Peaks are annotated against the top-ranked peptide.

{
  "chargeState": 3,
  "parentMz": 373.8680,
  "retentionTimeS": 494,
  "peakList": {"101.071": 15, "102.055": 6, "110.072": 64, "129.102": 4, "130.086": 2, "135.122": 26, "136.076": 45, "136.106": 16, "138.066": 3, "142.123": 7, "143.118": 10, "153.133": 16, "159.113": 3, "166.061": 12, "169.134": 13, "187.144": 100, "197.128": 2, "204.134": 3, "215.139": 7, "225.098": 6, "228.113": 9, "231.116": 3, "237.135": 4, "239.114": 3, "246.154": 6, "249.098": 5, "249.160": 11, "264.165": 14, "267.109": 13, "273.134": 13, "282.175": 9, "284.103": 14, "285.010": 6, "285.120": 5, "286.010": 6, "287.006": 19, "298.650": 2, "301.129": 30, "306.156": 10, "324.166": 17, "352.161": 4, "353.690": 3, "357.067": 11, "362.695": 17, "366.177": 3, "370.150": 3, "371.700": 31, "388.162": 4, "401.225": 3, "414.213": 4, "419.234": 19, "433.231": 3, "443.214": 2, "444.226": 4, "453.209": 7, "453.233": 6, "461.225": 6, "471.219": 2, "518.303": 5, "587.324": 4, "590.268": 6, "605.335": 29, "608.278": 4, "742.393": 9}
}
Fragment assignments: y1 +K[Label:13C(6)] (153.133), y2 +E (282.175), y3 +H (419.234), y4 +V (518.303), y5 +S (605.335), y6 +H (742.393), y6^2 (371.700), y7^2 +Y (453.233), b2 +TL (215.139), y1-H2O (135.122), y1-NH3 (136.106), y2-H2O (264.165), y3-H2O (401.225), y5-H2O (587.324), y6-H2O^2 (362.695), y7-H2O^2 (444.226), b2-H2O (197.128), a2 (187.144), internal HS (225.098), internal VH (237.135), internal HE-CO (239.114), internal HE-H2O (249.098), internal HE (267.109), internal YH-CO (273.134), internal YH (301.129), internal HSV-H2O (306.156), internal HSV (324.166), internal VHE (366.177), internal YHS-H2O (370.150), internal YHS (388.162), internal LYH (414.213), internal SVHE (453.209), internal HSVH (461.225), Imm-E (102.055), Imm-H (110.072), Imm-Y (136.076)
Sequence: TLYHSVHEK[Label:13C(6)] (prob. 0.99)
Matched intensity: 75% | Backbone bonds with an ion: 7 of 8 | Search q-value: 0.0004 | Order taken from the database: T1-L2

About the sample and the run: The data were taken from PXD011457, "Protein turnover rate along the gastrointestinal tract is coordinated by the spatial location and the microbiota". Material from Mus musculus was analysed. Conditions of this sample: treatment: germ-free. For digestion, trypsin was used. Peptides were fragmented with HCD.